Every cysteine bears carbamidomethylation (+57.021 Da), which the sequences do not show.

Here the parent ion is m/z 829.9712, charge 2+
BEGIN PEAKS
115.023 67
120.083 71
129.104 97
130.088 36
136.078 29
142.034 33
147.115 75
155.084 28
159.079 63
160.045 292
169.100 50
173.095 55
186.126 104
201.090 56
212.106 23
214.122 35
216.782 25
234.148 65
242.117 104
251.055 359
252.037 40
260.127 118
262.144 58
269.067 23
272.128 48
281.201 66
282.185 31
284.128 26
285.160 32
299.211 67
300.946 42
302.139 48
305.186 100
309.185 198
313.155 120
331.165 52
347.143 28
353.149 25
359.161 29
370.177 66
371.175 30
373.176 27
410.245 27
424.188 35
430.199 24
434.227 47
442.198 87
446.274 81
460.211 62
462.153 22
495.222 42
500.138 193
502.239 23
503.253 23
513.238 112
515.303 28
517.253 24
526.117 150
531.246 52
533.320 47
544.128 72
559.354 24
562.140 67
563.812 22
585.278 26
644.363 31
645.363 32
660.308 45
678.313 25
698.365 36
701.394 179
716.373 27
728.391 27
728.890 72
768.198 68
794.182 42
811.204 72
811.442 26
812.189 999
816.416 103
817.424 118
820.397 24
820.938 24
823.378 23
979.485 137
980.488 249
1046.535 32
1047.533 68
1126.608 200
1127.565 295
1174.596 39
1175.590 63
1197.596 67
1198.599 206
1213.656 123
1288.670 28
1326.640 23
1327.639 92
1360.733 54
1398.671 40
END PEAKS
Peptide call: GKLFSPANGEVIAIDK
Est. probability: 0.99
Calculated mass: 1657.9039 Da
Bonds covered: 9 of 15
Taxon: Carnobacterium divergens
Precursor neutral mass: 1657.928 Da
Stretches of unproven order: G1-K2, P6-A7, N8-V11, A13-I14
Annotation: Imm-F (120.083) | y1-H2O (129.104) | y1-NH3 (130.088) | y1 (147.115) | b2-NH3 (169.100) | b2 (186.126) | y2 (262.144) | b3-H2O (281.201) | b3-NH3 (282.185) | b3 (299.211) | b4 (446.274) | b5-H2O (515.303) | b5 (533.320) | y5 (559.354) | y11++ (563.812) | b7 (701.394) | y14-H2O++ (728.391) | y14-NH3++ (728.890) | precursor-H2O++ (820.938) | y11 (1126.608) | b12 (1213.656) | y13 (1360.733)
Probable co-eluting peptide: TGTAEAFYDGPLEASK/2 at m/z 828.90, with b2 (159.079) | y2 (234.148) | b3 (260.127) | y3 (305.186) | b4 (331.165) | y4 (434.227) | b5 (460.211) | b6 (531.246) | b7 (678.313) | y8 (816.416) | y9 (979.485) | y11 (1197.596) | y12 (1326.640)

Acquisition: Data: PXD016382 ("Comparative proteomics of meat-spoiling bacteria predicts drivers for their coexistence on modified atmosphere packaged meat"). Sample conditions: material: bacterial cells; medium: meat simulation medium; time: exponential growth phase. Digestion enzyme: trypsin. The instrument in this experiment was Q Exactive HF-X; ions were fragmented by HCD.